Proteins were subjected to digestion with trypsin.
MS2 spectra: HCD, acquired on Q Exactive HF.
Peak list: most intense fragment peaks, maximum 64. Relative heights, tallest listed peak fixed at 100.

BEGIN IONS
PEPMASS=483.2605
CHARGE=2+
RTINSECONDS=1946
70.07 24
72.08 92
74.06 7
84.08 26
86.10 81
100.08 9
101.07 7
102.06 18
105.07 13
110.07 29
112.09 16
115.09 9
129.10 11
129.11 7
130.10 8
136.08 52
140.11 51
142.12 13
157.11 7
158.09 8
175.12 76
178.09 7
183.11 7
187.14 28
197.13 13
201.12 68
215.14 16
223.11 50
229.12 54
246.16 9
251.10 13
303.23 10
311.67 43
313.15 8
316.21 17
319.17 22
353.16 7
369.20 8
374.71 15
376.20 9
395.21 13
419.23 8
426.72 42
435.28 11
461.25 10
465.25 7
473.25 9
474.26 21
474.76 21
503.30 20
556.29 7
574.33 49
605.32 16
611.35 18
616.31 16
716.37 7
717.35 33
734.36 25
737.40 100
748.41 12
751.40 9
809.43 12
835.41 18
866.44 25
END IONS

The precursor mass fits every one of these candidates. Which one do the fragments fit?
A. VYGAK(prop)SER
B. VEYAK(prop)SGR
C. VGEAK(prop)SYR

Choice B, VEYAK(prop)SGR. In terms of matched b and y ions, the counts are 2 for A, 9 for B and 3 for C.

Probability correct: 0.90
Peaks accounted for: 737.40 [y6], 72.08 [immonium V], 175.12 [y1], 201.12 [a2], 229.12 [b2], 136.08 [immonium Y], 574.33 [y5], 717.35 [b6-NH3], 734.36 [b6], 866.44 [y7], 319.17 [y3], 474.76 [p-H2O++ 13C], 474.26 [p-H2O++], 503.30 [y4], 102.06 [immonium E], 112.09 [immonium R-NH3], 419.23 [int YAK(prop)], 158.09 [y1-NH3], 369.20 [y6++], 716.37 [b6-H2O], 129.11 [immonium R], 157.11 [y1-H2O]